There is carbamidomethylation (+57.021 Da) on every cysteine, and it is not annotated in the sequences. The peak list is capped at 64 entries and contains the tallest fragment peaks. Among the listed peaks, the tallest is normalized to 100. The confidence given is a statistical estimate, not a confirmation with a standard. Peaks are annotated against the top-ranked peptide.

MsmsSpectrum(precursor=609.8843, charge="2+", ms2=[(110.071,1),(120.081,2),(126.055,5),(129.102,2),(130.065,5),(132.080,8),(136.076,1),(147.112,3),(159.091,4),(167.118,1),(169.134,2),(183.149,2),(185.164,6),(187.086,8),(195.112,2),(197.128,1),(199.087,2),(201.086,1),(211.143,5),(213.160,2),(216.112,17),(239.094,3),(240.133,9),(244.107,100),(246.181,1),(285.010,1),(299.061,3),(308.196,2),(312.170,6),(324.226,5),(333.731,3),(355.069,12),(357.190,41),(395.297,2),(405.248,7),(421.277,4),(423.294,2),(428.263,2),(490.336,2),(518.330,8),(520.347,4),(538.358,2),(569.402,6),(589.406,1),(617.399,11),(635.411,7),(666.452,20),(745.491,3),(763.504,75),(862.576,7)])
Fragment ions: 147.112 y1 +K, 246.181 y2 +V, 569.402 y5 +PLL, 666.452 y6 +P, 333.731 y6(2+), 763.504 y7 +P, 862.576 y8 +V, 244.107 b2 +GW, 357.190 b3 +L, 129.102 y1-H2O, 216.112 a2, 167.118 internal PP-CO, 169.134 internal VP-CO, 183.149 internal PL-CO, 185.164 internal LV-CO, 195.112 internal PP, 197.128 internal VP, 211.143 internal PL, 213.160 internal LV, 308.196 internal PPL, 324.226 internal PLL, 405.248 internal PPPL, 421.277 internal PPLL, 423.294 internal PLLV, 518.330 internal PPPLL, 520.347 internal PPLLV, 617.399 internal PPPLLV, 159.091 imm W
Candidates:
1) GWLVPPPLLVK: 0.99
Modified residues: none
Chemical formula: C62H99N13O12
Theoretical neutral mass: 1217.7536 Da
Explained intensity: 80%
Bonds covered: 7 of 10
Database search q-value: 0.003
Residues whose order the peaks leave open: G1-W2, P7-L9

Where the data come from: Proteolytic enzyme: trypsin. Instrument of acquisition: Q Exactive. Where isotope peaks gave a fragment's charge, it was converted to its singly charged m/z.